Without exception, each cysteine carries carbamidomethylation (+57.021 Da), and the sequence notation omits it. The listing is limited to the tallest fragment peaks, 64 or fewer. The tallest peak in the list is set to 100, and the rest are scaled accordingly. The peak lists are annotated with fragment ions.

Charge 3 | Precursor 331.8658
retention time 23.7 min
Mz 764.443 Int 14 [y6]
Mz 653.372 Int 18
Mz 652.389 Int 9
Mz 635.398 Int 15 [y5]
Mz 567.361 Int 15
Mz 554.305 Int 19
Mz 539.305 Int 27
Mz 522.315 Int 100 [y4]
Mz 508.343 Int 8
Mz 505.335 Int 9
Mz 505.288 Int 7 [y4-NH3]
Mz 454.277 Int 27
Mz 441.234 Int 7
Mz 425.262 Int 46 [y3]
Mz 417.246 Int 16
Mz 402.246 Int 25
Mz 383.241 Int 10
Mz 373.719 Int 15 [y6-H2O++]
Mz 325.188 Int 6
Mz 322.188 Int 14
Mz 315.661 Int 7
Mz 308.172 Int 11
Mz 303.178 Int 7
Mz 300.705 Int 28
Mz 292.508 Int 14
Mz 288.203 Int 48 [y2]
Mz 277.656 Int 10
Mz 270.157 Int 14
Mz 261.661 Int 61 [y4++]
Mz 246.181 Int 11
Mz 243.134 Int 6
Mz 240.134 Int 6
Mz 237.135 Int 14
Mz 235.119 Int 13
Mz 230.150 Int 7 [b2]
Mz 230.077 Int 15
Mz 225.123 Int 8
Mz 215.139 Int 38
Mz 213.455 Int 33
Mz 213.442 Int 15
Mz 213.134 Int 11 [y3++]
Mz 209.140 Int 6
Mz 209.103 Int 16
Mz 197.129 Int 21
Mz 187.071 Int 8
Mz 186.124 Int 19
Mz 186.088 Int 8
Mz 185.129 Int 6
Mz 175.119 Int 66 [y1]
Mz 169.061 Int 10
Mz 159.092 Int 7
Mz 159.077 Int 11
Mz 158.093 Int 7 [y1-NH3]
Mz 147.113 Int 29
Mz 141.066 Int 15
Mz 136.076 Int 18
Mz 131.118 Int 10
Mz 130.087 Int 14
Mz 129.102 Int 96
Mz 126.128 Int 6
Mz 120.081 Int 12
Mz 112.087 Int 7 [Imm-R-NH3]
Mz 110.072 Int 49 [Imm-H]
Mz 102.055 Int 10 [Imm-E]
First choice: TKELPHLR
Assignment confidence: 98%
PTMs: none | Molecular formula: C44H76N14O12 | Error: -1.1 ppm | Intensity explained: 37% | Protein match: Unconventional myosin-Va (MYO5A, Q9Y4I1) | Residues whose order the peaks leave open: T1-K2

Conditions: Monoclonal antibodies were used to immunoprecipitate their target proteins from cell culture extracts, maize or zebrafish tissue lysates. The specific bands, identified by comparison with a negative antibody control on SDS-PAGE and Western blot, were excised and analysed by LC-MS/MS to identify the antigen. Sample details: material: SDS-PAGE gel band of immunoprecipitate; treatment: immunoprecipitation with monoclonal antibody; extract: antibody pull-down, in-gel digest. Cleavage enzyme: trypsin. Method used for fragmentation: HCD.